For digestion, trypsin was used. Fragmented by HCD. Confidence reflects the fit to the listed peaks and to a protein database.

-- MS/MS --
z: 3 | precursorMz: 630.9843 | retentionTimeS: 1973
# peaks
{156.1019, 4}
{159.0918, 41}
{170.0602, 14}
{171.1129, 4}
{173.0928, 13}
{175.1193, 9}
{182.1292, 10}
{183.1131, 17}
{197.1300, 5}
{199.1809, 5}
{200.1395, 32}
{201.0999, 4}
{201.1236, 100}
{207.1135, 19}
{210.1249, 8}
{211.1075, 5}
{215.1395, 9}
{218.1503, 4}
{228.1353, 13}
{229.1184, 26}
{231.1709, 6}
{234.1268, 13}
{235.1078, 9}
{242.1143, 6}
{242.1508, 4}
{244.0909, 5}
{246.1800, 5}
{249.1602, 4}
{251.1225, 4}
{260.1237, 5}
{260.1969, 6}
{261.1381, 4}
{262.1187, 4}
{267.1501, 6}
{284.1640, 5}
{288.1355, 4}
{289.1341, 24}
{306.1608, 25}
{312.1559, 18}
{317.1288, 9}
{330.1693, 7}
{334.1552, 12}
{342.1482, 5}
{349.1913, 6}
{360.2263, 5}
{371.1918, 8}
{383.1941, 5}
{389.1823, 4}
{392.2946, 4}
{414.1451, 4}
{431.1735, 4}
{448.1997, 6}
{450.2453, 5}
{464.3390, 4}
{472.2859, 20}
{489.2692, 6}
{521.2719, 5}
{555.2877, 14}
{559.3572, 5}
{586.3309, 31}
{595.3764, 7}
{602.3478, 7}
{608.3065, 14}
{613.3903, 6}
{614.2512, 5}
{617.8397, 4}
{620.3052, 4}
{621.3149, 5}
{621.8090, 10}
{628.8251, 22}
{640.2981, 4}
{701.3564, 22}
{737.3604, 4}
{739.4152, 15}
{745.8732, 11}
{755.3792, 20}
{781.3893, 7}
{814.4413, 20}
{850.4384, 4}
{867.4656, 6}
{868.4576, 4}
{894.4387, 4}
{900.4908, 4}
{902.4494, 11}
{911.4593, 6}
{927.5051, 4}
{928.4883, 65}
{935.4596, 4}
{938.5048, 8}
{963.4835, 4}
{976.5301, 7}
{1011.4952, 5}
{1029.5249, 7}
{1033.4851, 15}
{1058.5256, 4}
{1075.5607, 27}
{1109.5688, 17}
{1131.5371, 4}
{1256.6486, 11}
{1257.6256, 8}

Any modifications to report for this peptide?
No.

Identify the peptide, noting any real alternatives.
DLTASFFGNAQHIENVK (prob. 99%)

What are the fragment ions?
201.1236 a2
211.1075 b2-H2O
229.1184 b2
242.1143 int. TAS-H2O
246.1800 y2
260.1237 int. TAS
312.1559 b3-H2O
330.1693 b3
360.2263 y3
383.1941 b4-H2O
450.2453 int. AQHI
489.2692 y4
555.2877 y10++
602.3478 y5
620.3052 y11-NH3++
628.8251 y11++
737.3604 y13-NH3++
739.4152 y6
745.8732 y13++
781.3893 y14++
850.4384 y7-NH3
867.4656 y7
938.5048 y8
1109.5688 y10
1256.6486 y11
Apparently also in the isolation window: QVMFFSATMAK (2+), giving y2 218.1503, b2 228.1353, y3 349.1913, y5 521.2719, y6 608.3065, y7 755.3792, y8 902.4494, y9 1033.4851